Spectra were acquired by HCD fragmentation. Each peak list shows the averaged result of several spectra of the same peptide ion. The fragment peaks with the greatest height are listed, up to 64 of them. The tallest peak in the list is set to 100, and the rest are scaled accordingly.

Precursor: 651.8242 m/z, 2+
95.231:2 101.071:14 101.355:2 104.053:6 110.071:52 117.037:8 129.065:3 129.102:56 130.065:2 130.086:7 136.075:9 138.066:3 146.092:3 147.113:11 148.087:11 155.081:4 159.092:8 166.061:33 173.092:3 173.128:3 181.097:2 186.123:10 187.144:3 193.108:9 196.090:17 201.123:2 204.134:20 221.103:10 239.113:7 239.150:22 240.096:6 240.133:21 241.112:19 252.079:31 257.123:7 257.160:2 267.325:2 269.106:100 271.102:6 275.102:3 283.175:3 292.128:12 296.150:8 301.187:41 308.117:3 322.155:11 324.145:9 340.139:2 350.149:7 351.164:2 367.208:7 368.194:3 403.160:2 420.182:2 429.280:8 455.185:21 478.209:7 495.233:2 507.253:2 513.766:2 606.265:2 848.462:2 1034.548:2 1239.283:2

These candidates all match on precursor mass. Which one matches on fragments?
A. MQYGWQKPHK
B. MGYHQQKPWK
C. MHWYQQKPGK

Answer: C

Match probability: 0.99
Peak labels: 147.113: y1 | 204.134: y2 | 301.187: y3 | 429.280: y4 | 848.462: y7 | 1034.548: y8 | 269.106: b2 | 455.185: b3 | 129.102: y1-H2O | 130.086: y1-NH3 | 186.123: y2-H2O | 283.175: y3-H2O | 241.112: a2 | 155.081: internal PG | 257.123: internal QQ | 257.160: internal QK | 292.128: internal YQ | 296.150: internal HW-CO | 322.155: internal WY-CO | 324.145: internal HW | 350.149: internal WY | 420.182: internal YQQ | 478.209: internal WYQ | 606.265: internal WYQQ | 101.071: immonium Q | 104.053: immonium M | 110.071: immonium H | 136.075: immonium Y | 159.092: immonium W